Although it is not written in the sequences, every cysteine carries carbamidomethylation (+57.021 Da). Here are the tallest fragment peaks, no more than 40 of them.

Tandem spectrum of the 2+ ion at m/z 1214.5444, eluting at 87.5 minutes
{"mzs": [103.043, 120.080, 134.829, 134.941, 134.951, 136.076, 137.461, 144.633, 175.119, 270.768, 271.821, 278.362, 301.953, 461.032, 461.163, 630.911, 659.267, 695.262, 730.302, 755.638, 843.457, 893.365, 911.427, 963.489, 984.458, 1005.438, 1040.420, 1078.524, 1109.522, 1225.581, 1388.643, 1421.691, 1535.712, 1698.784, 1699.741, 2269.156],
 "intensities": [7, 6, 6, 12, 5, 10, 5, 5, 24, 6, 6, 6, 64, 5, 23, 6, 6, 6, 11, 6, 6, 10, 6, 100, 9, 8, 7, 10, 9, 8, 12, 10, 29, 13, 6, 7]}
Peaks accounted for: y8 (963.489); y9 +D (1078.524); y10 +F (1225.581); y11 +Y (1388.643); y12 +F (1535.712); y13 +Y (1698.784); y16++ +PTA (984.458); b5 (461.163); b7 +PT (659.267); b8 +A (730.302); b9 +Y (893.365); b10 +F (1040.420); imm F (120.080); imm Y (136.076)
Interpretation: DSSGNPTAYFYFDPYSRPSEK 90%
Explained intensity: 53%; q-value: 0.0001; Order not fixed by the main ion series: D1-N5, P6-T7, P14-K21

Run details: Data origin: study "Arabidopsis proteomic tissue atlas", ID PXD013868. Sample species: Arabidopsis thaliana. Atlas of the proteome and phosphoproteome of 30 tissues of Arabidopsis thaliana Col-0, with protein complex profiling by size-exclusion chromatography in leaf, flower and root, and a seed protein chase experiment with cycloheximide or MG132 over 8 to 24 h. Each sample was deeply fractionated offline, so runs are fractions of samples. Sample conditions: strain: Columbia-0; genotype: wild type. The protease here was trypsin. Instrument = Q Exactive HF; fragmentation = HCD.